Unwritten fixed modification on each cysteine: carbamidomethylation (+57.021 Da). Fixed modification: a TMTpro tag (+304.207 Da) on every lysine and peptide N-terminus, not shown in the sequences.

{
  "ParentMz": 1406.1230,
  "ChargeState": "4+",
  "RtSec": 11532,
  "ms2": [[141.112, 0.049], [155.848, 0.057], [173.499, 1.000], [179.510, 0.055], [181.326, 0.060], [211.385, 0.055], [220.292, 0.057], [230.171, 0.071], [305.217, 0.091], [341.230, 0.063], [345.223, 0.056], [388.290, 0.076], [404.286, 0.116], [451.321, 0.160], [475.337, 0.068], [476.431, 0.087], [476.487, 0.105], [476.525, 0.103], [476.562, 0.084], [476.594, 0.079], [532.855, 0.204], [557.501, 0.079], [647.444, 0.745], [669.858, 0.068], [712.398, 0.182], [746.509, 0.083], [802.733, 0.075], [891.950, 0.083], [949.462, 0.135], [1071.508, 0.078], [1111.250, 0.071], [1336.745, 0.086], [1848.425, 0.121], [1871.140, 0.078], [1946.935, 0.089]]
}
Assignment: VKLDEDDEDDDEDDEDDEDDDDDDFDEEETEEKVPVK
Probability correct: 0.90
Other candidates: none found
Monoisotopic mass: 5620.4662 Da
Precursor error: -0.6 ppm
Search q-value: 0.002
From protein: Nucleophosmin (Npm1, Q61937)
Position in protein: 156-192
Protein's organism: Mus musculus
Precursor neutral mass: 5620.463 Da
Residues whose order the peaks leave open: K2-L3, E5-D7, E8-D10, E12-D13, D14-K33, P35-V36
Annotation:
451.321: y(1)
647.444: y(3)
746.509: y(4)
404.286: b(1)
475.337: b(3)^2+
532.855: b(4)^2+
712.398: b(7)^2+
891.950: b(10)^2+
949.462: b(11)^2+
1071.508: b(13)^2+
305.217: tag ion

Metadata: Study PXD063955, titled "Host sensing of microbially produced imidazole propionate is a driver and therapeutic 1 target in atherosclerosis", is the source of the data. The sample under study is from Mus musculus. Cleaved with trypsin. Mass spectrometer Orbitrap Fusion, fragmentation HCD.